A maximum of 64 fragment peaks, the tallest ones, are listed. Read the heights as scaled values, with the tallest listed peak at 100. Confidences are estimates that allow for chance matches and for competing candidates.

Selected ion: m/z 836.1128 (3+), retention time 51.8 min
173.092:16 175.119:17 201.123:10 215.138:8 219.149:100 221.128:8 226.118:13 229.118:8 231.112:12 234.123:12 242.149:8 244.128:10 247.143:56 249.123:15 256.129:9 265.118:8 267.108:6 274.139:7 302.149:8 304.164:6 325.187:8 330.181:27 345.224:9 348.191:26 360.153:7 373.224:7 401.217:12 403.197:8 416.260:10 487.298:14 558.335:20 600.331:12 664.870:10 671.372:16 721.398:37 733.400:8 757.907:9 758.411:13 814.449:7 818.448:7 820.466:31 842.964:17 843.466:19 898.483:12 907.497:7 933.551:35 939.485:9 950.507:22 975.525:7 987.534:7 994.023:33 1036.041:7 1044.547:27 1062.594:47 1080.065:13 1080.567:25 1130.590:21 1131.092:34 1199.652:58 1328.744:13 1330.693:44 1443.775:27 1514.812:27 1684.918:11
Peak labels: y1 +R = 175.119, y3 +GL = 345.224, y4 +A = 416.260, y5 +A = 487.298, y6 +A = 558.335, y7 +Y = 721.398, y8 +V = 820.466, y9 +I = 933.551, y10 +E = 1062.594, y11 +H = 1199.652, y11^2 = 600.331, y12 +M = 1330.693, y13 +L = 1443.775, y14 +A = 1514.812, y14^2 = 757.907, y15^2 +L = 814.449, y16 +G = 1684.918, y16^2 = 842.964, y18^2 +SQ = 950.507, y19^2 +S = 994.023, y20^2 +T = 1044.547, y21^2 +A = 1080.065, y22^2 +T = 1130.590, b2 +VF = 247.143, b3 +T = 348.191, y17-NH3^2 = 898.483, y20-NH3^2 = 1036.041, b3-H2O = 330.181, b4-H2O = 401.217, a2 = 219.149, int(TA) = 173.092, int(FT-CO) = 221.128, int(FT-H2O) = 231.112, int(GLA) = 242.149, int(FT) = 249.123, int(TAT-H2O) = 256.129, int(HE) = 267.108, int(TAT) = 274.139, int(SSQG) = 360.153, y14^2+i = 758.411, y16^2+i = 843.466, y21^2+i = 1080.567, y22^2+i = 1131.092
Peptide: VFTATSSQGLALMHEIVYAAAGLR, 99%
Formula: C112H180N30O33S; Monoisotopic mass: 2505.3050 Da; Precursor error: +4.6 ppm; Explained intensity: 84%; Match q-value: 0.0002; Protein match: Pyruvate synthase subunit PorA (porA, P56810); Protein's organism: Methanothermobacter thermautotrophicus; Order not shown by the fragments: V1-F2, S7-Q8, G22-L23

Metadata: A cellulose-degrading, methane-producing microbial consortium (SEM1b) enriched from a biogas reactor was grown on spruce cellulose and sampled over its life cycle at eight time points in triplicate flasks. Metaproteomics, with metatranscriptomics and metabolomics, was used to estimate absolute protein and RNA levels and protein-to-RNA ratios per population over time. Experimental condition: organism: SEM1b microbial consortium (Ruminiclostridium thermocellum, Coprothermobacter proteolyticus, Methanothermobacter thermautotrophicus and others); material: cells from culture; medium: spruce cellulose medium; time: 18 h. Digestion of the proteins employed trypsin. Which instrument and fragmentation? Q Exactive and HCD.